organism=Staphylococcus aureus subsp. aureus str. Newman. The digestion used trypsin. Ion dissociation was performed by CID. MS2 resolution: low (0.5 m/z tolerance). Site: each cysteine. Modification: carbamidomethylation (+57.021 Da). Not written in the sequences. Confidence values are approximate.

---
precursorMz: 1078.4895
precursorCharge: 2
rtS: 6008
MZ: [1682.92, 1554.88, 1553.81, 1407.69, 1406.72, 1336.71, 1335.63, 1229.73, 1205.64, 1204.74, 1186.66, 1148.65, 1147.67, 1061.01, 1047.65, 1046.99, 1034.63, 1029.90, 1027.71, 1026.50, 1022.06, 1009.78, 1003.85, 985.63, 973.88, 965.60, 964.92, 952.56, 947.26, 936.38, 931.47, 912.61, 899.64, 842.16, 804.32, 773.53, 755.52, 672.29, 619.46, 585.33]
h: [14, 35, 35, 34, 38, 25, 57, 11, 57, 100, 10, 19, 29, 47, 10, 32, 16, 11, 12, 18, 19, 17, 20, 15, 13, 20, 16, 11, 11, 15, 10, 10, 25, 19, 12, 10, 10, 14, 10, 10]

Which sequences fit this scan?
LNMDEFAMGGSTETSYFKK 0.99

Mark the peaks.
585.33 b5-H2O+ or y4+, 672.29 y5+, 755.52 y6-H2O+, 773.53 y6+, 804.32 b7-NH3+, 842.16 y15++, 899.64 y16++, 952.56 b8+, 964.92 y17++, 985.63 y8-H2O+, 1003.85 y8+, 1022.06 y18++, 1147.67 y10+, 1148.65 y10+ iso1, 1186.66 y11-H2O+, 1204.74 y11+, 1205.64 y11+ iso1, 1335.63 y12+, 1336.71 y12+ iso1, 1406.72 y13+, 1407.69 y13+ iso1, 1553.81 y14+, 1554.88 y14+ iso1, 1682.92 y15+

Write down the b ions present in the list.
b8.